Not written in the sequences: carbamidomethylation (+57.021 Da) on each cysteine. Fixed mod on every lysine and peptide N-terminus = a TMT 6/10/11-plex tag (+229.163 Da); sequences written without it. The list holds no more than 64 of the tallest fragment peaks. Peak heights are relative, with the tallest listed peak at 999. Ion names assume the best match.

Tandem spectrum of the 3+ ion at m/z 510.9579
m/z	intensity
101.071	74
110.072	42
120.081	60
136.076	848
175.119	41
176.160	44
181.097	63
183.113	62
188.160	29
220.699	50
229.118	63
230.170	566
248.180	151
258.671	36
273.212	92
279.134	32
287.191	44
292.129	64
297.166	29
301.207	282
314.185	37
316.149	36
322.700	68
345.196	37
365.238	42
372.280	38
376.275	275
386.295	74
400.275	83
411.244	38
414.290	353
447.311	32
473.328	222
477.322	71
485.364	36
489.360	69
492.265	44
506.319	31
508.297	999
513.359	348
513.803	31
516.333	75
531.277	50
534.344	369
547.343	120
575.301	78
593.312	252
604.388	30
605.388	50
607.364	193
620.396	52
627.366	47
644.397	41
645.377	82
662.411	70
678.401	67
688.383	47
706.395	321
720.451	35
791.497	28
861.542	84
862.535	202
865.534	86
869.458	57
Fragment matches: y1 +K = 376.28, y2 +T = 477.32, y3 +G = 534.34, b1 +D = 345.20, b2 +F = 492.27, b3 +T = 593.31, b4 +L = 706.40, b5 +Y = 869.46, y3-H2O = 516.33, y3-H2O^2+ = 258.67, y4-H2O = 644.40, y4-NH3 = 645.38, y4-H2O^2+ = 322.70, b3-H2O = 575.30, b4-H2O = 688.38, a4 = 678.40, Q immonium = 101.07, F immonium = 120.08, Y immonium = 136.08, cleaved tag = 230.17
Peptide call: DFTLYQGTK
Match confidence: 99%
Modifications: only the fixed ones
Formula: C65[13C]8H113N13[15N]2O20
Precursor mass error: +1.5 ppm
Matched intensity: 43%
Measured neutral mass: 1529.852 Da
Stretches of unproven order: none

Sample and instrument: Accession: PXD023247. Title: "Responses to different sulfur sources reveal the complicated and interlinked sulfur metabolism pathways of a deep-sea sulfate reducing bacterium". This one is from Oceanidesulfovibrio marinus. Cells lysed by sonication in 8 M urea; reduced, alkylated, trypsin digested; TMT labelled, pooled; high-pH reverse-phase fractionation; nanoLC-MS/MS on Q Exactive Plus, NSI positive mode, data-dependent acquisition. Experimental condition: run type: fraction series; strain: CS1; material: cells. Proteolysis was carried out with trypsin. Measured on Q Exactive Plus (HCD).